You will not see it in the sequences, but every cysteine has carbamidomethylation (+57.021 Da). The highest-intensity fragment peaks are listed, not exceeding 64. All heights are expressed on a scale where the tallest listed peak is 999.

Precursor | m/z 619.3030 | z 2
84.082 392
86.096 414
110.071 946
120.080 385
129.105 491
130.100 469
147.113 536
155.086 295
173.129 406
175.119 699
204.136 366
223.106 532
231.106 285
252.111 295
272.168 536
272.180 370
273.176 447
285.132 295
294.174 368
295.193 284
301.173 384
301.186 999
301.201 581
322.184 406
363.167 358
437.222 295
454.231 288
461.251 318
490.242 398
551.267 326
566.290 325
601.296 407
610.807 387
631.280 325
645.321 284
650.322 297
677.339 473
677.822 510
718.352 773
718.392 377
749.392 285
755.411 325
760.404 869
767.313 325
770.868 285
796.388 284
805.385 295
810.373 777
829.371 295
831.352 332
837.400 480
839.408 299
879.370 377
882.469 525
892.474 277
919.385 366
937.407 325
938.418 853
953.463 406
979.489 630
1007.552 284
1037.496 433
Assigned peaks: 175.119: y1+ +R, 322.184: y2+ +F, 437.222: y3+ +D, 551.267: y4+ +N, 650.322: y5+ +V, 938.418: y7+ +QC, 1037.496: y8+ +V, 173.129: a2+, 86.096: imm L/I, 120.080: imm F
Call: SIVQCVNDFR 99%
Mods: only the fixed ones
Calculated mass: 1236.5921 Da
Precursor error: -0.5 ppm
Cleavages seen: 7 of 9
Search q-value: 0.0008
Observed mass: 1236.591 Da

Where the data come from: The analysed material came from Homo sapiens. Sample conditions: material: induced pluripotent stem cells; strain: 32R1-P32. The sample was digested using trypsin. MS/MS acquired on TripleTOF 5600.